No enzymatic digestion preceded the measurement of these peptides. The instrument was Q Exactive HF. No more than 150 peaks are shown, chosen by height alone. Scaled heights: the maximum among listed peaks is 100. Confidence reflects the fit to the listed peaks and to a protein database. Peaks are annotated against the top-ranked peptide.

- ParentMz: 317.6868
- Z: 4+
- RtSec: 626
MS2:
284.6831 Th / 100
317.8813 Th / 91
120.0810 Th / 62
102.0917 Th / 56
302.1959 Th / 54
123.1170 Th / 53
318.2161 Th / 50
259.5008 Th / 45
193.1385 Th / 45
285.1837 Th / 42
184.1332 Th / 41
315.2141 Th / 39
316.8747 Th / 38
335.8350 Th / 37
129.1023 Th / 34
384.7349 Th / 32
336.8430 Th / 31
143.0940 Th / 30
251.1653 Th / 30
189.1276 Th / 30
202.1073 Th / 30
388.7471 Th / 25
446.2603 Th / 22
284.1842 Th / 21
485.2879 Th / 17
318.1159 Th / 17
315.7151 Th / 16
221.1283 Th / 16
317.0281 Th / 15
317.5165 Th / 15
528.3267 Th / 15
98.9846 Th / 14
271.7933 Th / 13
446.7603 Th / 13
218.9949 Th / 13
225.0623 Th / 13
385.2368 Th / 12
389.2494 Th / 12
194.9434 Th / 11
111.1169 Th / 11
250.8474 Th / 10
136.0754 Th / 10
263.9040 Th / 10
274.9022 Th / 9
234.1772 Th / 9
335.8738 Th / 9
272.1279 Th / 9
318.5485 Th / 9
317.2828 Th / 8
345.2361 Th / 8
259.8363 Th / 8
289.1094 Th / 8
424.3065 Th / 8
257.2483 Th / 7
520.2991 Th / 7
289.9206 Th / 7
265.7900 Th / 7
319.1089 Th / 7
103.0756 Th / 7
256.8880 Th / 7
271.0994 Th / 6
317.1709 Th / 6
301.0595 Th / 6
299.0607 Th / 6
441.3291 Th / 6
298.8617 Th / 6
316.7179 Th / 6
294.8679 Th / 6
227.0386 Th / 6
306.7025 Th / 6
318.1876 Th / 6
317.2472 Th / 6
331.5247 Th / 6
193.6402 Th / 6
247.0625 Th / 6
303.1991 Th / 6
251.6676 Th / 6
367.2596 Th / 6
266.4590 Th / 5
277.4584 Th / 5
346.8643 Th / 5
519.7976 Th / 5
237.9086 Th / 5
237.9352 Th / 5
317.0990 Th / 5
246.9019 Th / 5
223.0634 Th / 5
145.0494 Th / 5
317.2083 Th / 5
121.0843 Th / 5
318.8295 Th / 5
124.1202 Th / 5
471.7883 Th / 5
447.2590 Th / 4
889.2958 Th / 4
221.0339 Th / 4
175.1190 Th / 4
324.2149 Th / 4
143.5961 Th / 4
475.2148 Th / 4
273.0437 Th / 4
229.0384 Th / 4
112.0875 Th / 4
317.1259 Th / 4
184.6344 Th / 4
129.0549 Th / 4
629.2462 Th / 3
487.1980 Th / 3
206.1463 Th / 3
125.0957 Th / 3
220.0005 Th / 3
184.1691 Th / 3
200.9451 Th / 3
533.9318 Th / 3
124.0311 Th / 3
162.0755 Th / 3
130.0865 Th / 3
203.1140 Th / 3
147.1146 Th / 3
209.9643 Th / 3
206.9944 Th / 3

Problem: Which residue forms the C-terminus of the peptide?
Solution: Arginine (R).

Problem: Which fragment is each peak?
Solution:
| m/z | ion |
|---|---|
| 175.12 | y(1) +R |
| 251.17 | y(4)++ +GLR |
| 315.21 | y(5)++ +K |
| 388.75 | y(6)++ +F |
| 259.50 | y(6)+++ |
| 446.26 | y(7)++ +D |
| 519.80 | y(8)++ +F |
| 346.86 | y(8)+++ |
| 306.70 | y(5)-NH3++ |
| 475.21 | b(4)-NH3 |
| 112.09 | imm. R-NH3 |
| 120.08 | imm. F |
| 121.08 | imm. F 13C |
| 251.67 | y(4)++ 13C |
| 259.84 | y(6)+++ 13C |
| 315.72 | y(5)++ 13C |
| 389.25 | y(6)++ 13C |
| 446.76 | y(7)++ 13C |
| 447.26 | y(7)++ 13C2 |

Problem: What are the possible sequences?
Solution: KTFDFKGLRR [0.99]

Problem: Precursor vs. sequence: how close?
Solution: The m/z should be 317.6872 in theory, so the error is -1.3 ppm.

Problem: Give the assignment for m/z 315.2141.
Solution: The ion at m/z 315.2141 is y(5)++, corresponding to the last 5 residues (KGLRR), charge 2+.

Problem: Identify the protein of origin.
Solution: DENN domain-containing protein 2B (DENND2B, P78524), residues 218 to 227.

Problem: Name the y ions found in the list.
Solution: y1, y4, y5, y6, y7 and y8.